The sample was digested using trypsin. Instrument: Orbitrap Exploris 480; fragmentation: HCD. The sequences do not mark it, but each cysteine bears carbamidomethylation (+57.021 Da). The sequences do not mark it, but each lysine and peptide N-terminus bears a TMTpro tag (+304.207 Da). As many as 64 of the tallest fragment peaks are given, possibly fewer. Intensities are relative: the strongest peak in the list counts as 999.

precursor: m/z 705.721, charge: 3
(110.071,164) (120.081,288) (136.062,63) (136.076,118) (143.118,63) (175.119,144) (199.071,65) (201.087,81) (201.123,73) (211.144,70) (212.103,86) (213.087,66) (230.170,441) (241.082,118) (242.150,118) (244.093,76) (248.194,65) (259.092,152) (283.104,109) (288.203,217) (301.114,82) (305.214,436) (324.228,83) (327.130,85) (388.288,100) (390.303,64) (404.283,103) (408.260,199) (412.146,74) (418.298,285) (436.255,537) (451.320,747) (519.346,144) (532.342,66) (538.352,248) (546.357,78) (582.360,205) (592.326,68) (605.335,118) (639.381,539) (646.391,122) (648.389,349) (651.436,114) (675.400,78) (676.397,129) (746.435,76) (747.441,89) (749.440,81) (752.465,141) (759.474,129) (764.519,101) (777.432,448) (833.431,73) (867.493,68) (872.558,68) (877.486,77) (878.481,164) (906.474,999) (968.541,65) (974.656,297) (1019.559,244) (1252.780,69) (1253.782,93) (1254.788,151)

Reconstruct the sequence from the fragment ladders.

A precursor at m/z 705.721 with charge 3+ means a neutral mass of 2114.141 Da.

Here is the y series, read from the C-terminus and starting from water plus a proton (19.018):
y1 451.320: +432.302 = K(+304.21)
y2 582.360: +131.040 = M
y3 639.381: +57.021 = G
y4 752.465: +113.084 = L/I
y5 867.493: +115.028 = D
y6 968.541: +101.048 = T
What is left from the last y ion to MH+: 1146.61 = a stretch of undetermined residues

b series | from N-terminus | start H+ (1.007):
b1 418.298: +417.291 = L/I with the terminal +304.21
b2 519.346: +101.048 = T
b3 648.389: +129.043 = E
b4 777.432: +129.043 = E
b5 906.474: +129.042 = E
b6 1019.559: +113.085 = L/I

b 1019.559 plus y 968.541 differs from the neutral mass plus two protons by 128.06 = Q

Calculated mass 2114.143 Da; matched peptide LTEEELQTDLGMK. The mass differences alone cannot distinguish L from I.

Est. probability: 99%
Ions assigned:
305.214  intact tag
390.303  a1
418.298  b1
451.320  y1
519.346  b2
582.360  y2
639.381  y3
648.389  b3
749.440  a4
752.465  y4
777.432  b4
867.493  y5
878.481  a5
906.474  b5
968.541  y6
1019.559  b6
Another precursor seems to contribute: MPILISK/2 at m/z 705.46, with y2 538.352, b3 646.391, y3 651.436, b4 759.474, y4 764.519, b5 872.558, y6 974.656